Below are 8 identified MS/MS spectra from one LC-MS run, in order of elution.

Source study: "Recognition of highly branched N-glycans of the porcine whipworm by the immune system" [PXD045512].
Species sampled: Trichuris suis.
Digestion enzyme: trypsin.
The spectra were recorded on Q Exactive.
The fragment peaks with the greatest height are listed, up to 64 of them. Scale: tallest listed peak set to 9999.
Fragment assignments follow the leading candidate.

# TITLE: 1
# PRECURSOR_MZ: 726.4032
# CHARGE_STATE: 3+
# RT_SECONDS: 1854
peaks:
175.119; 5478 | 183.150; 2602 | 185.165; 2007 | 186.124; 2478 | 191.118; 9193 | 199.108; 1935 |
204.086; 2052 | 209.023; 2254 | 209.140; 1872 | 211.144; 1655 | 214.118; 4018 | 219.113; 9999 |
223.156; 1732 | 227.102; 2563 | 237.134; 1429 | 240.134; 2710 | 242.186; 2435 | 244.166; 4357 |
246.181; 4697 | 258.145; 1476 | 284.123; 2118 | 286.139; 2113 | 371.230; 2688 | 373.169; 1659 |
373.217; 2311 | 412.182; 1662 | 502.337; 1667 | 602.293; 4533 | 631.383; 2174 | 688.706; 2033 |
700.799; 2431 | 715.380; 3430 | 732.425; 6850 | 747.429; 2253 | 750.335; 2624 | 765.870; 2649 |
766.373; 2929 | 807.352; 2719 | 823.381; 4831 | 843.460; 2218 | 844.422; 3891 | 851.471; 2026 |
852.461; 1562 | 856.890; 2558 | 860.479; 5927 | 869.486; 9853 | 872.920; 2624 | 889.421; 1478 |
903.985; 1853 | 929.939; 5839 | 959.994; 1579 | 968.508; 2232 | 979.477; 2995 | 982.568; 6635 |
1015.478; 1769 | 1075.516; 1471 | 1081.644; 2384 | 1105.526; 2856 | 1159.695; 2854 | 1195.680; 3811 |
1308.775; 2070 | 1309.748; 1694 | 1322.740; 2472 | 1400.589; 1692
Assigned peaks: y7 (869.486) | y6 (732.425) | y8 (982.568) | y15++ (860.479) | y1 (175.119) | y10 (1195.680) | b3 (371.230) | y3-H2O++ (186.124) | b2 (242.186) | y9 (1081.644) | y13++ (747.429) | y17++ (968.508) | y5 (631.383) | int(PEG) (284.123) | y11 (1308.775) | y18+++ (688.706) | y7-H2O (851.471) | y16++ (903.985) | y4 (502.337) | int(PEGQ) (412.182) | y17-NH3++ (959.994) | y7-NH3 (852.461)
Top candidate: IKESPEGQLNVLHTELTIR
Estimated confidence: very strong, 99%

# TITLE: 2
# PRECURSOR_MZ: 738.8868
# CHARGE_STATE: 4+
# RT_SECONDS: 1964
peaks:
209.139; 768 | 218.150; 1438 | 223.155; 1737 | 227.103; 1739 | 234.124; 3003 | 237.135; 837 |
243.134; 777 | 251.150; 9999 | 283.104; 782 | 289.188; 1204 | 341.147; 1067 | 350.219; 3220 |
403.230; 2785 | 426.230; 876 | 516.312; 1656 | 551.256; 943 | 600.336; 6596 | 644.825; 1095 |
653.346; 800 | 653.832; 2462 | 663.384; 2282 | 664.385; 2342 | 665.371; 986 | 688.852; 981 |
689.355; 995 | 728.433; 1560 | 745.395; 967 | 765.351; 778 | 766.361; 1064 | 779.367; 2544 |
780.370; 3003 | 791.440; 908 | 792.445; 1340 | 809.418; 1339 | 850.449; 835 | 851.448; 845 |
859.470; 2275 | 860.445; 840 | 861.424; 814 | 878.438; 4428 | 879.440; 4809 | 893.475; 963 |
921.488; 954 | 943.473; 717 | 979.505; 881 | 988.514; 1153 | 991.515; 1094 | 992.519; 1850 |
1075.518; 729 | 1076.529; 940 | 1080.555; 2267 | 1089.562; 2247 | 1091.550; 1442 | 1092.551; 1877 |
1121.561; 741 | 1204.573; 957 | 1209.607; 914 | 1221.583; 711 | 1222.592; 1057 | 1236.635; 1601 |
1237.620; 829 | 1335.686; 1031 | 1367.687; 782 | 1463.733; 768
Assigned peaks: b2 (251.150) | y5 (600.336) | b3 (350.219) | y7 (859.470) | y9 (1089.562) | a2 (223.155) | y10 (1236.635) | y6 (728.433) | b15++ (809.418) | y8 (988.514) | b12-NH3++ (644.825) | int(PEN) (341.147) | y11 (1335.686) | b13++ isotope (689.355) | b13++ (688.852) | b14++ (745.395) | b23+++ (860.445) | b16-NH3++ (850.449) | y12 (1463.733)
Top candidate: LHVTSSLNNTTHAIQVFTEMKPENIK
Estimated confidence: strong, 90%
Likely also present: LGEHNIDVLEGNEQFINAAK (3+), giving y2 (218.150) | y3 (289.188) | y4 (403.230) | y5 (516.312) | b5 (551.256) | y6 (663.384) | b7 (779.367) | y7 (791.440) | b8 (878.438) | b9 (991.515) | y10 (1091.550)

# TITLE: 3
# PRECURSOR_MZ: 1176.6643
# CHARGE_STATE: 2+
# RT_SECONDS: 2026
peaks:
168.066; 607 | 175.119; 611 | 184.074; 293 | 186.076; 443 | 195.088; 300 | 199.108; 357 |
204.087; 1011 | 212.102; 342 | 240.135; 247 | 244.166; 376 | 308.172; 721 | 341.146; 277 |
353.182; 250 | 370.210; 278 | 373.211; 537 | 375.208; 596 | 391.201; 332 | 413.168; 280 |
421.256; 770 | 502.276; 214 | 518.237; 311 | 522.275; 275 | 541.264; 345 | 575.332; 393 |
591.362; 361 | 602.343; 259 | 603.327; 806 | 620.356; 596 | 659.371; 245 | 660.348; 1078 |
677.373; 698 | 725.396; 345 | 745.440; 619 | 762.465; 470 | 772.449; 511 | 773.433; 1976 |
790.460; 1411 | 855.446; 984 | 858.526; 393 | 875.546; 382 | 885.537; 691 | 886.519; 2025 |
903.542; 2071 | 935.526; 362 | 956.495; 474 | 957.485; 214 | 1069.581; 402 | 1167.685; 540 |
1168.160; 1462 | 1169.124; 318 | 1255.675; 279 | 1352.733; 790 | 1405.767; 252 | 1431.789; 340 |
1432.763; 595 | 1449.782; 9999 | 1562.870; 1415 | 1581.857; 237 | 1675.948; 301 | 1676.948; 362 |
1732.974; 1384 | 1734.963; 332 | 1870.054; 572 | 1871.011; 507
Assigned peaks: y13 (1449.782) | b9 (903.542) | b9-NH3 (886.519) | b8-NH3 (773.433) | parent-NH3++ (1168.160) | y14 (1562.870) | b8 (790.460) | y16 (1732.974) | b7-NH3 (660.348) | y7 (855.446) | b6-NH3 (603.327) | y12 (1352.733) | int(LGIH) (421.256) | int(GIH) (308.172) | b7 (677.373) | b9-H2O (885.537) | y1 (175.119) | b6 (620.356) | y13-NH3 (1432.763) | y17 (1870.054) | b8-H2O (772.449) | y8 (956.495) | a8 (762.465) | y9 (1069.581) | a9 (875.546) | y17++ (935.526) | y15 isotope (1676.948) | int(TP) (199.108) | y13++ (725.396) | y13-H2O (1431.789) | y15 (1675.948) | int(HG) (195.088) | y11 (1255.675) | b4 (370.210) | b6-H2O (602.343) | b4-NH3 (353.182) | b7-H2O (659.371) | y4 (502.276)
Top candidate: QALGIHGLLPPSVLTPQQQAQR
Estimated confidence: very strong, 99%

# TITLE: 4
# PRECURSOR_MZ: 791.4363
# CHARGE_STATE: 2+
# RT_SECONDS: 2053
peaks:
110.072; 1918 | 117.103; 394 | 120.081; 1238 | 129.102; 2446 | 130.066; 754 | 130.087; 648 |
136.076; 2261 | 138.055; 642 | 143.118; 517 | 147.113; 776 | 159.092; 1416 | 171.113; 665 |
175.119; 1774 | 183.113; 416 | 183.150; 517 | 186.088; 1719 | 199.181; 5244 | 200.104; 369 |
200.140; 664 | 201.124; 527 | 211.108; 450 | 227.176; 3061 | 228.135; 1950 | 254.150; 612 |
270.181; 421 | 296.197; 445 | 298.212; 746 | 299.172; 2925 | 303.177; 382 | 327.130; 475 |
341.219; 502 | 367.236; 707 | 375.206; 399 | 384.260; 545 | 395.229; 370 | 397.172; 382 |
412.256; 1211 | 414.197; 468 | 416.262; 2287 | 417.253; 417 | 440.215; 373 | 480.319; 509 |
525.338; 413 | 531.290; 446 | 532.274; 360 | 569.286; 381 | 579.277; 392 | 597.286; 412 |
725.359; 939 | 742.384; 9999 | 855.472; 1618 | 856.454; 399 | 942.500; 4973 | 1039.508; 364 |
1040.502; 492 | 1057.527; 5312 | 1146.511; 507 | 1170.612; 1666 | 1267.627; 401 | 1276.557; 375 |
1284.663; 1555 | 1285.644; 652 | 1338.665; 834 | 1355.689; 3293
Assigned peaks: y6 (742.384) | y9 (1057.527) | a2 (199.181) | y8 (942.500) | y12 (1355.689) | b2 (227.176) | int(IAN) (299.172) | y3 (416.262) | int(NL) (228.135) | y1 (175.119) | int(AN) (186.088) | y10 (1170.612) | y7 (855.472) | y11 (1284.663) | b4 (412.256) | y6-NH3 (725.359) | y12-NH3 (1338.665) | b3 (298.212) | int(NL-CO) (200.140) | a4 (384.260) | int(SL) (201.124) | y9-NH3 (1040.502) | int(PND) (327.130) | int(ANLD) (414.197) | y4 (531.290) | int(SL-H2O) (183.113) | b5 (525.338) | y11-NH3 (1267.627) | y2 (303.177) | int(LPND) (440.215) | b4-NH3 (395.229) | y9-H2O (1039.508)
Top candidate: IIANLDSLPNDLQR
Estimated confidence: very strong, 99%

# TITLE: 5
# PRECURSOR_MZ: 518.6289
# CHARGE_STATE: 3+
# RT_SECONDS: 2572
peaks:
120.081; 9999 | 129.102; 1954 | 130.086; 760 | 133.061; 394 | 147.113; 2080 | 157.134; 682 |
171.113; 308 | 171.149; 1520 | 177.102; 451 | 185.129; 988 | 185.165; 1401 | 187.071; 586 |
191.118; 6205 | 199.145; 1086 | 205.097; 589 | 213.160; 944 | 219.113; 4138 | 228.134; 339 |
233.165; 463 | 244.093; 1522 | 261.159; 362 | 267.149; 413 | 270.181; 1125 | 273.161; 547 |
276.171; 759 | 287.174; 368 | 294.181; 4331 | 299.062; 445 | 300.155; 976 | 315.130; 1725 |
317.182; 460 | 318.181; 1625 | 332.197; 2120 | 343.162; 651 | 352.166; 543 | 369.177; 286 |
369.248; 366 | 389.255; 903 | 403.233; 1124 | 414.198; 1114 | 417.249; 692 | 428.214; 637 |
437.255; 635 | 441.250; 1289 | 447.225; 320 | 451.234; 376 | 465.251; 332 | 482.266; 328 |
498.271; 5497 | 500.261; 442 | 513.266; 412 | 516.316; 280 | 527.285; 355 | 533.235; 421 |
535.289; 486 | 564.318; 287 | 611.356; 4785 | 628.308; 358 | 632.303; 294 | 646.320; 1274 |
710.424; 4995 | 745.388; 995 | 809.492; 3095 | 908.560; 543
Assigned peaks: immonium F (120.081) | a2 (191.118) | y4 (498.271) | y6 (710.424) | y5 (611.356) | y2 (294.181) | b2 (219.113) | y7 (809.492) | b3 (332.197) | y1 (147.113) | y1-H2O (129.102) | int(ADQ) (315.130) | int(IGF) (318.181) | int(DQ) (244.093) | int(VV-CO) (171.149) | int(VI-CO) (185.165) | y3 (441.250) | b6 (646.320) | int(VIG) (270.181) | b4 (403.233) | int(ADQV) (414.198) | int(VV) (199.145) | b7 (745.388) | int(IA) (185.129) | int(IAD) (300.155) | int(VI) (213.160) | y1-NH3 (130.086) | y2-H2O (276.171) | int(VIGF) (417.249) | int(IA-CO) (157.134) | int(DQV) (343.162) | int(IADQ) (428.214) | int(GF) (205.097) | int(AD) (187.071) | int(GFF) (352.166) | y8 (908.560) | int(FI-CO) (233.165) | int(GF-CO) (177.102) | int(VVIG) (369.248) | int(FI) (261.159) | b6-H2O (628.308) | int(QV) (228.134) | int(IGFF) (465.251) | int(FIAD) (447.225) | int(IG) (171.113)
Top candidate: AFIADQVVVIGFFK
Estimated confidence: very strong, 99%

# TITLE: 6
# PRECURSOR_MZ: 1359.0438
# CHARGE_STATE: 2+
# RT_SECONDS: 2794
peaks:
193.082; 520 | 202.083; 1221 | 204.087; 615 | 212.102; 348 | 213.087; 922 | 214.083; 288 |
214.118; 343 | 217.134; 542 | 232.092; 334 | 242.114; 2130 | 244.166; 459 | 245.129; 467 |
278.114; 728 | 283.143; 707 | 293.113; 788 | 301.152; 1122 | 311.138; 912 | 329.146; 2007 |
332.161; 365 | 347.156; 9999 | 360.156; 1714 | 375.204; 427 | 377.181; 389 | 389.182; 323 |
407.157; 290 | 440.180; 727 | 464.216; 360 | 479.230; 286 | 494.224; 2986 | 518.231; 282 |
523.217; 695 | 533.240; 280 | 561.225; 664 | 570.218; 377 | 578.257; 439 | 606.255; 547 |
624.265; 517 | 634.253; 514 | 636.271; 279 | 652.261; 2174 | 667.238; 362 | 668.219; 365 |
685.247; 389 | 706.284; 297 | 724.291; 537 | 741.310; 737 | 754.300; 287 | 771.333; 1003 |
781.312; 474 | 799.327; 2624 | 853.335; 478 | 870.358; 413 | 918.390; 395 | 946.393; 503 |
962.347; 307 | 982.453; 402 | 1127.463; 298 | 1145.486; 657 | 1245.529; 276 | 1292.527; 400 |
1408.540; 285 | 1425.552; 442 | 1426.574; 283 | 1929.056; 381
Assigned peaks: y4 (347.156) | y5 (494.224) | int(PDFYEF) (799.327) | int(PDFYE) (652.261) | int(PGS) (242.114) | y4-H2O (329.146) | int(FPD) (360.156) | b2 (202.083) | b3 (301.152) | int(PD) (213.087) | int(YF) (311.138) | int(YE) (293.113) | b6 (741.310) | int(YN) (278.114) | int(FYE) (440.180) | b3-H2O (283.143) | int(YFPD) (523.217) | b5-NH3 (561.225) | y10 (1145.486) | int(FP-CO) (217.134) | b6-NH3 (724.291) | y2 (193.082) | b7-NH3 (853.335) | int(FP) (245.129) | b11 (1425.552) | b5 (578.257) | b7 (870.358) | y11 (1292.527) | int(NVY) (377.181) | int(YNYE) (570.218) | b4 (464.216) | int(NV) (214.118) | y3-H2O (232.092) | int(FPGS) (389.182) | y10-H2O (1127.463) | int(NYE) (407.157) | b11-NH3 (1408.540)
Top candidate: SNVYNYEYDNYFPDFYEFPGSS
Estimated confidence: strong, 90%

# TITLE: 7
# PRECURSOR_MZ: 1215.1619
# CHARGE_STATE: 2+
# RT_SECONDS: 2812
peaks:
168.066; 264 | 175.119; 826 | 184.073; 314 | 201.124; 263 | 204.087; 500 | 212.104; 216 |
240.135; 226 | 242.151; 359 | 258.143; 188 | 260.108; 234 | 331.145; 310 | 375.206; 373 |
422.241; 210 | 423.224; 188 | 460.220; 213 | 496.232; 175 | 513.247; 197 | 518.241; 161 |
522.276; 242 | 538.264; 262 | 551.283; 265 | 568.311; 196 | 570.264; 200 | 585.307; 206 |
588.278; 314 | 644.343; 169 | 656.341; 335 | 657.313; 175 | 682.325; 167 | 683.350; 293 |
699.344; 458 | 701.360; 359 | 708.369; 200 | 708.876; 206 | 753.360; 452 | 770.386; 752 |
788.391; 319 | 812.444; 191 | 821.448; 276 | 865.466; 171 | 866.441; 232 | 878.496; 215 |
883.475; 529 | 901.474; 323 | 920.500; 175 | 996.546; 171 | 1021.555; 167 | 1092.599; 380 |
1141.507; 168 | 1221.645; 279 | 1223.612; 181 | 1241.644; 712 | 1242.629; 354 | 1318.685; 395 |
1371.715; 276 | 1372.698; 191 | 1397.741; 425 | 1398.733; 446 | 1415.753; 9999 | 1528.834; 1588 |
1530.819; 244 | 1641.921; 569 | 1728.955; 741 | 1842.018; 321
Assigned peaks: y13 (1415.753) | y14 (1528.834) | y1 (175.119) | b8-H2O (770.386) | y16 (1728.955) | y15 (1641.921) | b9-H2O (883.475) | y13-NH3 (1398.733) | y13-H2O (1397.741) | y12 (1318.685) | y10 (1092.599) | int(LQ) (242.151) | b7 (701.360) | b9 (901.474) | y17 (1842.018) | b8 (788.391) | b6 (588.278) | int(QMA) (331.145) | b7-H2O (683.350) | y11 (1221.645) | y7 (821.448) | int(SL) (201.124) | y4 (538.264) | int(QM) (260.108) | b3-H2O (240.135) | int(SLQM) (460.220) | y13++ isotope (708.876) | y13++ (708.369) | b6-H2O (570.264) | y15-H2O++ (812.444) | b3 (258.143) | b10-H2O (996.546) | y9 (1021.555)
Top candidate: GSLQMALSLLPPEATVGLITFDR
Estimated confidence: very strong, 99%

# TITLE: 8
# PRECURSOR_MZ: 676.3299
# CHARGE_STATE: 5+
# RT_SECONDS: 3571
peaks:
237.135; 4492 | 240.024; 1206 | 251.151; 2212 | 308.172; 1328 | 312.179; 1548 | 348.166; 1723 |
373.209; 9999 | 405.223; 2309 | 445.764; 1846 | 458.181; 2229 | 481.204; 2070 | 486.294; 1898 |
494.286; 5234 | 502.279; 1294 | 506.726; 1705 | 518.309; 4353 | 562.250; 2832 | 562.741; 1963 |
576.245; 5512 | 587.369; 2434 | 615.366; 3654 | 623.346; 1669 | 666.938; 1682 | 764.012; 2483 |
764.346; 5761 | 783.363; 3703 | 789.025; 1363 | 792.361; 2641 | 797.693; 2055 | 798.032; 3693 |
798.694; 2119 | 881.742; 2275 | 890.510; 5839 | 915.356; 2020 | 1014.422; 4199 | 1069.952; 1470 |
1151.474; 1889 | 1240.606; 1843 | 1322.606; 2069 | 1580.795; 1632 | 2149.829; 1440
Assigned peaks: y3 (373.209) | y8 (890.510) | b20+++ isotope (764.346) | b9++ (576.245) | y9++ (494.286) | b2 (237.135) | int(PGIHI) (518.309) | b8 (1014.422) | b21+++ isotope (798.032) | int(PPGIHI) (615.366) | b20+++ (764.012) | int(PGIH) (405.223) | b7++ (458.181) | int(IH) (251.151) | b4 (481.204) | b21+++ (797.693) | b7 (915.356) | y4 (486.294) | b9 (1151.474) | y8++ (445.764) | b3-H2O (348.166) | y5 (623.346) | y5++ (312.179) | int(GIH) (308.172) | int(PPGIH) (502.279)
Top candidate: HVEDHC[Carbamidomethyl]HVHPDADGYRPPVATPPGIHIPEK
Estimated confidence: strong, 90%